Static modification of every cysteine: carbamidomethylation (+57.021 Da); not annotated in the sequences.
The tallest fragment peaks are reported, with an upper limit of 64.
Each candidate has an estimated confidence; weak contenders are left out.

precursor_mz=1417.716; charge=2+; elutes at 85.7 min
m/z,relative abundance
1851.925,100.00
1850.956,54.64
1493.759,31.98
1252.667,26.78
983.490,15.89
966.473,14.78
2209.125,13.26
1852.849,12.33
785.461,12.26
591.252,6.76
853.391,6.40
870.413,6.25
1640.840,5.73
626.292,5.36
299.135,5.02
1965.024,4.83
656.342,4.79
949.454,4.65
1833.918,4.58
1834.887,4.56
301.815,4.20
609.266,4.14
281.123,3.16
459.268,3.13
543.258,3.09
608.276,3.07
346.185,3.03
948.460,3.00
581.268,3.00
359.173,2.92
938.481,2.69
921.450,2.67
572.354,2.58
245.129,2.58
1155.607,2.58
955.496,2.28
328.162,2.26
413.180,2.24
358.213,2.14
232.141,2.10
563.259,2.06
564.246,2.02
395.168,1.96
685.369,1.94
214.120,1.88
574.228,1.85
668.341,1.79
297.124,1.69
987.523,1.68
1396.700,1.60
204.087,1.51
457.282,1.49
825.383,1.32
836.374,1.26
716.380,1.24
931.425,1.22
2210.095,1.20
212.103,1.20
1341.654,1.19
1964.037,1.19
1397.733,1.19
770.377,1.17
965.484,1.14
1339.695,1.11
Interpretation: VNNPSNPFIPNFPGSPPASDNVLLNGR
Chance of being right: 0.99
Molecular formula: C126H192N36O39
Theoretical neutral mass: 2833.4147 Da
Matched intensity: 73%
Backbone bonds with an ion: 17 of 26
Marked peaks:
232.141,y2
346.185,y3
459.268,y4
572.354,y5
785.461,y7
987.523,y9
1155.607,y11
1252.667,y12
1339.695,y13
1396.700,y14
1493.759,y15
1640.840,y16
1851.925,y18
1965.024,y19
2209.125,y21
214.120,b2
328.162,b3
626.292,b6
870.413,b8
983.490,b9
1341.654,b12
1833.918,y18-18
1834.887,y18-17
608.276,b6-18
609.266,b6-17
853.391,b8-17
965.484,b9-18
966.473,b9-17
955.496,a9
212.103,internal NP
245.129,internal PF
281.123,internal NPS-18
299.135,internal NPS
358.213,internal PFI
359.173,internal NPF
413.180,internal NNPS
543.258,internal PSNPF
656.342,internal PSNPFI
716.380,internal PFIPNF

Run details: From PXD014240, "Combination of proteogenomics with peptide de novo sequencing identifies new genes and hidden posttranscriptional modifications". Species of origin: Sordaria macrospora. Sample conditions: strain: R19027 (wild type); genotype: wild type; genome: PRJNA391581; material: mycelium; time: 7 days; medium: BMM liquid medium; method: trypsin digestion, pH 8. Digestion protease: trypsin.